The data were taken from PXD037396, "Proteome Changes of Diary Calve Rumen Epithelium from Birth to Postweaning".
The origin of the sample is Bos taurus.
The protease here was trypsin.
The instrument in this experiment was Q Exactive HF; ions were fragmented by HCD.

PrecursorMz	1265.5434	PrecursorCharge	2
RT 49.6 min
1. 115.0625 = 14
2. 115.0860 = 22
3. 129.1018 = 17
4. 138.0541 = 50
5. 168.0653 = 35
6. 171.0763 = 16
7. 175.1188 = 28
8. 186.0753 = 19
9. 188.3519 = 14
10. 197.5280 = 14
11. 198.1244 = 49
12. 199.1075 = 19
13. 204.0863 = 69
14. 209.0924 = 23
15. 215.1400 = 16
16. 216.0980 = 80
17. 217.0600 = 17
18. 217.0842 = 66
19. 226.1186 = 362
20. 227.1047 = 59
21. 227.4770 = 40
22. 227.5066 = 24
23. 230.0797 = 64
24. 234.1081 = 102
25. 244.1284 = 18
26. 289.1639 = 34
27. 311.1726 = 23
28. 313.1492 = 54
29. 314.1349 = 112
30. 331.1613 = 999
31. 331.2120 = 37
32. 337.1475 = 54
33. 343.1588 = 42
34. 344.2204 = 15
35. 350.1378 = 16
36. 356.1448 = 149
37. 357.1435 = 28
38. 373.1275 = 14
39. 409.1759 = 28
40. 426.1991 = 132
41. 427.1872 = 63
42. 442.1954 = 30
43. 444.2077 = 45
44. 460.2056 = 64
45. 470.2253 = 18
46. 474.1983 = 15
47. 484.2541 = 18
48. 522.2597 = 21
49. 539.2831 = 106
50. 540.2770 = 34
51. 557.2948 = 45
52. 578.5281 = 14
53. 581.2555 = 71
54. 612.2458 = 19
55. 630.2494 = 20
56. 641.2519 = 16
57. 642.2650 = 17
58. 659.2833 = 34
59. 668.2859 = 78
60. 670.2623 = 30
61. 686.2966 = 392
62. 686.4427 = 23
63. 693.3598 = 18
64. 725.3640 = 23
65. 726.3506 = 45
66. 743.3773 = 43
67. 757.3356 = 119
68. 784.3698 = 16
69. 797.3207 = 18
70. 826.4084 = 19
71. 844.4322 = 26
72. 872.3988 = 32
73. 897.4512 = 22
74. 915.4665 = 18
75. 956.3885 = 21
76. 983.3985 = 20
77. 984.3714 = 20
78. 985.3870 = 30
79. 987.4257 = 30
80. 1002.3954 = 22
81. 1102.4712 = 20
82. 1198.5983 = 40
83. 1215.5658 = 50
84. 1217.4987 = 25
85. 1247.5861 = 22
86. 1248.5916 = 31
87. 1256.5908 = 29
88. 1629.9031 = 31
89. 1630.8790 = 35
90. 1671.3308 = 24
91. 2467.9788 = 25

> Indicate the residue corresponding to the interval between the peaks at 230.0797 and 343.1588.
The gap is 113.0791, which matches leucine or isoleucine (L/I), residue mass 113.0841.

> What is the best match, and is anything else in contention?
DNLTLWTADNAGEEGGEAPEEPQS (99%)

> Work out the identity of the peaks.
198.1244 (internal-PQ-CO) | 199.1075 (internal-PE-CO) | 209.0924 (internal-PE-H2O) | 215.1400 (internal-LT) | 216.0980 (y2-H2O) | 217.0842 (y2-NH3) | 226.1186 (internal-PQ) | 227.1047 (internal-PE) | 230.0797 (b2) | 234.1081 (y2) | 313.1492 (y3-H2O) | 314.1349 (y3-NH3) | 331.1613 (y3) | 343.1588 (b3) | 356.1448 (internal-PEE) | 426.1991 (b4-H2O) | 427.1872 (b4-NH3) | 442.1954 (y4-H2O) | 444.2077 (b4) | 460.2056 (y4) | 474.1983 (internal-WTAD) | 539.2831 (b5-H2O) | 540.2770 (b5-NH3) | 557.2948 (b5) | 581.2555 (internal-PEEPQ) | 668.2859 (y6-H2O) | 686.2966 (y6) | 725.3640 (b6-H2O) | 726.3506 (b6-NH3) | 743.3773 (b6) | 757.3356 (y7) | 826.4084 (b7-H2O) | 844.4322 (b7) | 897.4512 (b8-H2O) | 915.4665 (b8) | 983.3985 (y10-NH3) | 1215.5658 (b11)

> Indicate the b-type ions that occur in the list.
b2, b3, b4, b5, b6, b7, b8 and b11.